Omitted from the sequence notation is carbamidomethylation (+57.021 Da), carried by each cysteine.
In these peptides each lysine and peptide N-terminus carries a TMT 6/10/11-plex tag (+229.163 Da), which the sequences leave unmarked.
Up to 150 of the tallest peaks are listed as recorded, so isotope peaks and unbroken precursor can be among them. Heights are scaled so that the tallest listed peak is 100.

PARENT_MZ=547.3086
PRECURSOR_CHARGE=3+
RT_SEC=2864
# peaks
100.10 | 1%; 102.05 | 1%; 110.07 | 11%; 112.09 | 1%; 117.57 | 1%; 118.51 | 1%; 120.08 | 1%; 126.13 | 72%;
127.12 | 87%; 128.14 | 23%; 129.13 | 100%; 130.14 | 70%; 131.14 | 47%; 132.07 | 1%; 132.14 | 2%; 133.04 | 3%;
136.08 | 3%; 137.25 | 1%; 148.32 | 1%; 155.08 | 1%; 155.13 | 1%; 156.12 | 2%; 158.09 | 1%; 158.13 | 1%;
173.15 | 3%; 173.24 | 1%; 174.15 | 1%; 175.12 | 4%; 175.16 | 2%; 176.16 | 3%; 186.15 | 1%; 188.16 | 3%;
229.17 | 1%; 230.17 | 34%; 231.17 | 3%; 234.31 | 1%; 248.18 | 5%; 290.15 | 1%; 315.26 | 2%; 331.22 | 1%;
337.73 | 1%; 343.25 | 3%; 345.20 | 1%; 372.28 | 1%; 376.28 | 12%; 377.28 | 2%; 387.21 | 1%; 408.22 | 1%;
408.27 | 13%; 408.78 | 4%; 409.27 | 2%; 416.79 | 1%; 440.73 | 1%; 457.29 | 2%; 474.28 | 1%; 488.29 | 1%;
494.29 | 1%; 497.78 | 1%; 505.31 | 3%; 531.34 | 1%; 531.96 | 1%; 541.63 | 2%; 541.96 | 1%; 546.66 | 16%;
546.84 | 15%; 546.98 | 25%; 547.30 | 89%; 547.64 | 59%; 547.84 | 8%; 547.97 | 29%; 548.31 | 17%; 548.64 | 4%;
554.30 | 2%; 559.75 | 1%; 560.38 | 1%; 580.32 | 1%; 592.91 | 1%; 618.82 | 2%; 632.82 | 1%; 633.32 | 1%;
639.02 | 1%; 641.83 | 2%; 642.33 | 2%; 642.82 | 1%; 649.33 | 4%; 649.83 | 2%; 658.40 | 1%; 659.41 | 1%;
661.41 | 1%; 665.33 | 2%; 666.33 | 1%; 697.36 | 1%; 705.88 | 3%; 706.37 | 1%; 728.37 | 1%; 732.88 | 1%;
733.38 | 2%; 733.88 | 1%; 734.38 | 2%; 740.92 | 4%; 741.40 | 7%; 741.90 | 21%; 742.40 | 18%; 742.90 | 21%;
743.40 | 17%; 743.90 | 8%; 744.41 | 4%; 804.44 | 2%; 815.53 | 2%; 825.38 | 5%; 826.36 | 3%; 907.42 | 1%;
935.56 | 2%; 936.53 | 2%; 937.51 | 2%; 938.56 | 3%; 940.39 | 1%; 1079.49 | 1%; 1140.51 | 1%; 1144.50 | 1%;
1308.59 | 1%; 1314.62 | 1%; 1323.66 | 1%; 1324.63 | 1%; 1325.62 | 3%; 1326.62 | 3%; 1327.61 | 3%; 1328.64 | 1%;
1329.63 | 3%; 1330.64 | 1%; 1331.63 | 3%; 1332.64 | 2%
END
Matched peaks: 102.05 is immonium E, 126.13 is reporter ion, 127.12 is reporter ion, 128.14 is reporter ion, 129.13 is reporter ion, 130.14 is reporter ion, 131.14 is reporter ion, 132.14 is reporter ion isotope, 133.04 is immonium C(cam), 230.17 is whole tag, 231.17 is whole tag isotope, 315.26 is a1, 343.25 is b1, 376.28 is y1, 377.28 is y1 isotope, 408.27 is b3++, 408.78 is b3++ isotope, 488.29 is b4++, 505.31 is y2, 541.63 is precursor-NH3+++, 547.30 is precursor+++, 547.64 is precursor+++ isotope, 632.82 is b6++, 633.32 is int(KDC), 649.33 is y6++, 665.33 is y3, 666.33 is y3 isotope, 815.53 is b3, 825.38 is y4, 940.39 is y5
First choice: IKDCCEK
Match confidence: almost certain, 99%
Other contenders: n/a
Calculated monoisotopic mass: 1638.9042 Da
Precursor error: -0.1 ppm
Intensity explained: 65%
Cleavages seen: 6 of 6
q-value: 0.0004
Source protein: Afamin (AFM, G3MYZ3)
Location: 299-305
Neutral mass: 1638.904 Da
Order not shown by the fragments: none

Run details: The sample originates from Bos taurus. Serum proteins (35 µg) reduced with DTT, alkylated with iodoacetamide, acetone-precipitated, trypsin-digested, TMT sixplex labelled with pooled internal standard; nanoLC on C18 50 cm column, 120 min gradient, Q Exactive DDA. The sample: material: serum; time: 12-24 h after calving; mixed groups: retained placenta and physiologic puerperium samples plus pooled internal standard. Proteolysis: trypsin. Instrument used: Q Exactive.